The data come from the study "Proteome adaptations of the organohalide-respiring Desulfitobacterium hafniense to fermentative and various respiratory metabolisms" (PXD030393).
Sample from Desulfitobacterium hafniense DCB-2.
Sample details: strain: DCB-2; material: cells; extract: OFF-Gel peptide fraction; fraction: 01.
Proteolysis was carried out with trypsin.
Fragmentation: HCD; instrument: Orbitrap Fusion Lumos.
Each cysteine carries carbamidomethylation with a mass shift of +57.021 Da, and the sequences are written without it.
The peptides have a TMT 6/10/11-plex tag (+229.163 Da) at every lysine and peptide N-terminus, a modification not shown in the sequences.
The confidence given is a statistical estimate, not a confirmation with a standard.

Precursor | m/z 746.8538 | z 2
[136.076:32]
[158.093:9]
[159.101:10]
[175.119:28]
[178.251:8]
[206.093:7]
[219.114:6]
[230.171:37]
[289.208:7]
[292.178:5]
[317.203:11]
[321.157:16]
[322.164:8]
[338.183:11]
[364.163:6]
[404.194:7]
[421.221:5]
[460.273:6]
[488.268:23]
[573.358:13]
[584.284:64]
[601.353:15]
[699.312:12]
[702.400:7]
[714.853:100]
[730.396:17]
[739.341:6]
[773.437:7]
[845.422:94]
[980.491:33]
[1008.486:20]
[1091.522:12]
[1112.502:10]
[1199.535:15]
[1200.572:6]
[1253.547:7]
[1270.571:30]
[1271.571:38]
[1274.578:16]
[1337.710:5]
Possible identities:
#1 SGNLEDYM(+15.99)YR [very high, 99%]
Modifications: oxidation on M8 | Elemental formula: C61[13C]4H98N15[15N]O22S | Precursor mass error: +4.3 ppm | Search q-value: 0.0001 | From protein: Radical SAM domain protein (Dhaf_3861, B8FS89) | Residues: 235-244 | Species: Desulfitobacterium hafniense | Order taken from the database: G2-N3
Marked peaks: 136.076 imm. Y; 158.093 y1-NH3; 175.119 y1; 230.171 intact tag; 289.208 a1; 317.203 b1; 321.157 y2-NH3; 338.183 y2; 421.221 y3-CH4SO; 460.273 a3; 488.268 b3; 573.358 a4; 584.284 y4-CH4SO; 601.353 b4; 699.312 y5-CH4SO; 702.400 a5; 714.853 prec-CH4SO^2+; 730.396 b5; 845.422 b6; 980.491 a7; 1008.486 b7; 1091.522 b8-CH4SO; 1112.502 y9-CH4SO